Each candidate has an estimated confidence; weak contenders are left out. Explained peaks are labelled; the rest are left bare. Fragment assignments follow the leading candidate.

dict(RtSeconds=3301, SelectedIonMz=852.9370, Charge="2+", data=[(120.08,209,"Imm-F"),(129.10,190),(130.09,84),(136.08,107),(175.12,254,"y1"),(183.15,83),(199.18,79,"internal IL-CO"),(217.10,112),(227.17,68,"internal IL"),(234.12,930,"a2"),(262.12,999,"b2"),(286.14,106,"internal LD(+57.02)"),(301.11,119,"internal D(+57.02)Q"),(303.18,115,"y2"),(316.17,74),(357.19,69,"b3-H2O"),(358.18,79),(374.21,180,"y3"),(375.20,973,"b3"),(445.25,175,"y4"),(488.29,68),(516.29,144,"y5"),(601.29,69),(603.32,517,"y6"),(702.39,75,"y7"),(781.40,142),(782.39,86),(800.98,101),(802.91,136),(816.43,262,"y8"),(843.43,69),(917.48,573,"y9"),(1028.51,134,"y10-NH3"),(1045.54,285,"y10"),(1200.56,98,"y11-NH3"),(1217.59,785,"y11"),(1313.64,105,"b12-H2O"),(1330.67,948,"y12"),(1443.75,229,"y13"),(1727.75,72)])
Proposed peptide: NFILD(+57.02)QTNVSAAAQR, probability 0.90
Molecular formula: C72H117N23O25; Theoretical neutral mass: 1703.8591 Da; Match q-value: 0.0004; Source protein: Heterogeneous nuclear ribonucleoprotein U (Hnrnpu, Q8VEK3); Residues: 552-566; Neutral mass: 1703.859 Da; Order not fixed by the main ion series: N1-F2

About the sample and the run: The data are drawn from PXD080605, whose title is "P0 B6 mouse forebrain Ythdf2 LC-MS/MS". The origin of the sample is Mus musculus. Sample details: strain: C57BL/6; material: forebrain; time: postnatal day 0; genotype: wild type; treatment: Ythdf2 antibody pull-down; extract: co-immunoprecipitation, in-gel digest. Digest: trypsin. The measurements used Q Exactive Plus as the mass spectrometer and HCD for fragmentation.